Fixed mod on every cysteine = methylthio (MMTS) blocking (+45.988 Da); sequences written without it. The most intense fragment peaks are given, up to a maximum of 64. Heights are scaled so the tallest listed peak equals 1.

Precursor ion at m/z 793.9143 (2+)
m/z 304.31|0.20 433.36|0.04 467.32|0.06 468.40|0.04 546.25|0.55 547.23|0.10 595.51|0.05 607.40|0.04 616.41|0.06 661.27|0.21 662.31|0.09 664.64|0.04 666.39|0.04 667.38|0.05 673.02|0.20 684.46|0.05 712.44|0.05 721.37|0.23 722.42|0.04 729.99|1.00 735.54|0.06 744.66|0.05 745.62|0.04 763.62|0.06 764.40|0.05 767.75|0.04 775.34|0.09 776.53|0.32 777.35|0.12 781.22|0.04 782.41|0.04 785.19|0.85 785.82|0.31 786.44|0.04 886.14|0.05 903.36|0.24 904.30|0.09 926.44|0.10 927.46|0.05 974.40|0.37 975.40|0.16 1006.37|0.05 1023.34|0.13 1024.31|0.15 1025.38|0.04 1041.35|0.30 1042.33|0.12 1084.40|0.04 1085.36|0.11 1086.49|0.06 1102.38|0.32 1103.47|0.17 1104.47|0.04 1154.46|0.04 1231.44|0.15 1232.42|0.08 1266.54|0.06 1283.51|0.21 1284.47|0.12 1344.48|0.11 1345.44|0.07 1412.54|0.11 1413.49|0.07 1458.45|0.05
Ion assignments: 546.25 (y4), 547.23 (y4+i), 616.41 (y10(2+)), 661.27 (y5), 662.31 (y5+i), 673.02 (y11(2+)), 729.99 (y12(2+)), 781.22 (b7-17), 785.19 (parent-18(2+)), 785.82 (parent-17(2+)), 903.36 (y7), 904.30 (y7+i), 926.44 (b8), 927.46 (b8+i), 974.40 (y8), 975.40 (y8+i), 1023.34 (b9-18), 1024.31 (b9-17), 1025.38 (b9-17+i), 1041.35 (b9), 1042.33 (b9+i), 1084.40 (y9-18), 1085.36 (y9-17), 1086.49 (y9-17+i), 1102.38 (y9), 1103.47 (y9+i), 1154.46 (b10), 1231.44 (y10), 1232.42 (y10+i), 1266.54 (b11-17), 1283.51 (b11), 1284.47 (b11+i), 1344.48 (y11), 1345.44 (y11+i), 1412.54 (b12), 1413.49 (b12+i), 1458.45 (y12)
Putative peptide: KNLEQANKDLEER [99%]
Mods: none | Elemental formula: C65H111N21O25 | Error: +5.1 ppm | Share of listed intensity explained: 78% | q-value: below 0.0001 | Measured neutral mass: 1585.814 Da | Order not shown by the fragments: N7-K8

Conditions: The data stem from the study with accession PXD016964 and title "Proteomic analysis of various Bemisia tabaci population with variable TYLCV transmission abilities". The sample under study is from Bemisia tabaci. Experimental condition: material: whole adult insects; medium: cotton seedlings. Digest: trypsin. These spectra were measured on LTQ Orbitrap Velos. Low-resolution MS/MS; allow 0.5 m/z on fragment masses.